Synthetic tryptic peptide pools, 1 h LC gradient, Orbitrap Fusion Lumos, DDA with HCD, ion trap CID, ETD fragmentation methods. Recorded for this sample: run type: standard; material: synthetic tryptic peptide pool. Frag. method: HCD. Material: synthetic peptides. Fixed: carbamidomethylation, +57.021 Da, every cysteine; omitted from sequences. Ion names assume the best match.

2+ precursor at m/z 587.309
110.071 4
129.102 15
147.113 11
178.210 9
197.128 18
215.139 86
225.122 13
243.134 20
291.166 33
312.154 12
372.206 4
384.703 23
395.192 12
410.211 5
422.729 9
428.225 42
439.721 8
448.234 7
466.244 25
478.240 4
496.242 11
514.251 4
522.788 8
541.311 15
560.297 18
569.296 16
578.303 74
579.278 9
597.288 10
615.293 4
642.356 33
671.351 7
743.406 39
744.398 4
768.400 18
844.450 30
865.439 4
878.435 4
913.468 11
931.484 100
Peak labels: 147.11 = y1+ +K | 291.17 = y3+ +GS | 428.23 = y4+ +H | 541.31 = y5+ +I | 642.36 = y6+ +T | 743.41 = y7+ +T | 372.21 = y7++ | 844.45 = y8+ +T | 422.73 = y8++ | 931.48 = y9+ +S | 466.24 = y9++ | 522.79 = y10++ +L | 243.13 = b2+ +EL | 514.25 = b10++ | 129.10 = y1-H2O+ | 410.21 = y4-H2O+ | 913.47 = y9-H2O+ | 225.12 = b2-H2O+ | 312.15 = b3-H2O+ | 615.29 = b6-H2O+ | 865.44 = b8-H2O+ | 215.14 = a2+ | 578.30 = p-H2O++ | 110.07 = H immonium | 744.40 = y7+ 13C
Suggested sequence: ELSTTTIHGSK
Estimated probability: 0.99
PTMs: none
Chemical formula: C49H84N14O19
Cleavages seen: 9 of 10
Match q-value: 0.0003
Residues the ladder does not order: G9-S10